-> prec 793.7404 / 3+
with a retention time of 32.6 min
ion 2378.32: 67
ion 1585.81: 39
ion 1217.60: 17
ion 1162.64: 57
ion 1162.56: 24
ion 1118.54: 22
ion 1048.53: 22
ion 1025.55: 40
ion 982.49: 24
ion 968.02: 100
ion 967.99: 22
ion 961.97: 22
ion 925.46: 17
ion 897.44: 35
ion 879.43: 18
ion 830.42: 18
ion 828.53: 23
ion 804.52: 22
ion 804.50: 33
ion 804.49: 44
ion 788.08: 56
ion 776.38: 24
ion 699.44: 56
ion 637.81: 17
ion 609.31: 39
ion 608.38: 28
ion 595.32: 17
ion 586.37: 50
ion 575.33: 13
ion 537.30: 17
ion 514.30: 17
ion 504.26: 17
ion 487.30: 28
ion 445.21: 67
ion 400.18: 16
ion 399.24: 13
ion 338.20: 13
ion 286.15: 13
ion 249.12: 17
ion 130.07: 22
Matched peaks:
y2-NH3 286.15
y3-NH3 399.24
b5 445.21
y4 487.30
y5 586.37
b11(2+) 609.31
b12(2+) 637.81
y6 699.44
b14(2+) 776.38
precursor-NH3(3+) 788.08
b16(2+) 897.44
y16(2+) 968.02
b18(2+) 982.49
y17(2+) 1025.55
b10 1118.54
y10 1162.64
b11 1217.60
Best candidate: SGGKDPFRSWVGYNEIVAIQR, probability 0.99
Mods: none
Precursor mass error: -5.8 ppm
Bond coverage: 10 of 20
Source protein: Trematode PH-like domain-containing protein (T265_08367, A0A074Z9A9)
Position in protein: 88-108
Order not fixed by the main ion series: S1-K4, P6-W10, Y13-N14, I19-R21

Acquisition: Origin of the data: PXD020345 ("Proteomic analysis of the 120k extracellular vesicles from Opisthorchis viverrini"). Organism(s): Opisthorchis viverrini. Sample details: material: 120k extracellular vesicles from adult worm excretory/secretory products; medium: RPMI 1640 with 1% glucose; extract: surface peptides (trypsin shaving). The digesting enzyme was trypsin. Instrument used: TripleTOF 6600.